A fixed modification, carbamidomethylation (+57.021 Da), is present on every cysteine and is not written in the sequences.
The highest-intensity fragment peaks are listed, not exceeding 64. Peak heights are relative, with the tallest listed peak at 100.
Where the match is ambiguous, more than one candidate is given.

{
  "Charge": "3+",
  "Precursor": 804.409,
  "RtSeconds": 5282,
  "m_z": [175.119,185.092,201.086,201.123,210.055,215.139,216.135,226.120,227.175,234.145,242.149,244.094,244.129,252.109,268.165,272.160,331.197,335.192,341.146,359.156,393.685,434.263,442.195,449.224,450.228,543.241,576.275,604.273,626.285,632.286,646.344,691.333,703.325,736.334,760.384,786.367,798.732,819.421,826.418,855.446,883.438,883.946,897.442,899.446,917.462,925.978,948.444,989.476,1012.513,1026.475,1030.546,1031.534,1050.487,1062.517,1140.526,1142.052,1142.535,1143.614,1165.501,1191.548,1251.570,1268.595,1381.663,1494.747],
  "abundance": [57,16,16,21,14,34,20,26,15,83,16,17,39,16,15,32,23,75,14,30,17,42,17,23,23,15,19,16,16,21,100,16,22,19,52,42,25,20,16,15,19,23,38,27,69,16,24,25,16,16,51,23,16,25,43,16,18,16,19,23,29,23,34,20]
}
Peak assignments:
mz,ion
646.344,y6
234.145,y2
335.192,y3
917.462,b9
760.384,y7
1030.546,b10
1140.526,y10
434.263,y4
786.367,b8-H2O
244.129,b2
897.442,y8
1381.663,y12
215.139,internal TL
359.156,b3
1251.570,y11-NH3
899.446,b9-H2O
226.120,b2-H2O
798.732,precursor-NH3^3
989.476,b18^2
1268.595,y11
883.946,b16^2 isotope
450.228,b9-H2O^2
449.224,y8^2
703.325,b7
632.286,b6
201.123,internal VT
216.135,a2
1494.747,y13
883.438,b16^2
393.685,b8-H2O^2
442.195,b4-H2O
244.094,internal NE
242.149,internal LQ
252.109,internal HN
925.978,y17^2
826.418,b15^2
1142.052,y21^2
1026.475,y9
626.285,y11-NH3^2
1012.513,b10-H2O
1143.614,b11
691.333,y12^2
543.241,b5-H2O
227.175,internal LL
341.146,b3-H2O
Proposed peptide: KDDTTAATLLLQNEHNPDVTSK
Certainty: firm
Alternatives: n/a
Modified residues: none; Chemical formula: C101H167N29O39; Explained intensity: 77%; Backbone bonds with an ion: 17 of 21; Measured neutral mass: 2410.205 Da

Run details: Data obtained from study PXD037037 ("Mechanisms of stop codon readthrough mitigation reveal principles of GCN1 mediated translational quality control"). The study's record names Caenorhabditis elegans and Homo sapiens. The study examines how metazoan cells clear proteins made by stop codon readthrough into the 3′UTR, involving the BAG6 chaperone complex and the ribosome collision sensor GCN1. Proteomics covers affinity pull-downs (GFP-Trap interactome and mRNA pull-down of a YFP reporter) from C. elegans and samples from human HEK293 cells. Proteolysis was carried out with trypsin. Note that the data were acquired on Q Exactive HF with HCD fragmentation.